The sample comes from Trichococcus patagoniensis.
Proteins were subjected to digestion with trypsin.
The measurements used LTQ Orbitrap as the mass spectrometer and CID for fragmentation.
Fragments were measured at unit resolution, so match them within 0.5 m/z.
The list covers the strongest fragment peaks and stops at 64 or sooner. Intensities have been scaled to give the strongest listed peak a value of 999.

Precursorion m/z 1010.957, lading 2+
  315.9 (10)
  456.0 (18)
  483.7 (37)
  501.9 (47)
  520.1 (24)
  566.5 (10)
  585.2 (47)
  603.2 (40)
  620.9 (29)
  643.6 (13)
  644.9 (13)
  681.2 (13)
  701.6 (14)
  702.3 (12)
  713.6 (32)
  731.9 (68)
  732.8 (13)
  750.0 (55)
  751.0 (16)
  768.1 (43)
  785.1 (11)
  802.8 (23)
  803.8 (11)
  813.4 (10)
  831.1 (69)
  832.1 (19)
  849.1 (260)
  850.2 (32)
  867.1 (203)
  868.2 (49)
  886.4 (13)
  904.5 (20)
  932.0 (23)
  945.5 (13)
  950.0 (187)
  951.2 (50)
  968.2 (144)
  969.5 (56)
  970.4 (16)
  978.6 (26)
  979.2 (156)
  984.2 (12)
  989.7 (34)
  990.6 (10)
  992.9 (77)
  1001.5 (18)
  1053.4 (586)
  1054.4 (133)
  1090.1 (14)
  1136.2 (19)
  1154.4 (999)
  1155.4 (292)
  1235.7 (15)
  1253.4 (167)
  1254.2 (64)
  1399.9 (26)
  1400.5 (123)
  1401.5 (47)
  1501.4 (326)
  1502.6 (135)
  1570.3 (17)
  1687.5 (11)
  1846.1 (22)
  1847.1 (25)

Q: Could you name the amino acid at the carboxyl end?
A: R = arginine.

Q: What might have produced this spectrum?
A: EGM[+15.9949]SVTFVTPNEM[+15.9949]DYLR, probability 0.99

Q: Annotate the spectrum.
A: 501.9: b5-H2O, 520.1: b5, 603.2: b6-H2O, 620.9: b6, 750.0: b7-H2O, 751.0: b7-H2O+i, 768.1: b7, 849.1: b8-H2O, 850.2: b8-H2O+i, 867.1: b8, 868.2: b8+i, 950.0: b9-H2O, 951.2: b9-H2O+i, 968.2: b9, 1053.4: y8, 1054.4: y8+i, 1154.4: y9, 1155.4: y9+i, 1253.4: y10, 1400.5: y11, 1401.5: y11+i, 1501.4: y12, 1502.6: y12+i

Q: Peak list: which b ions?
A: b5, b6, b7, b8 and b9.

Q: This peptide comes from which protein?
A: DEAD-box ATP-dependent RNA helicase CshA (cshA, A0A2T5IF61), residues 336 to 352.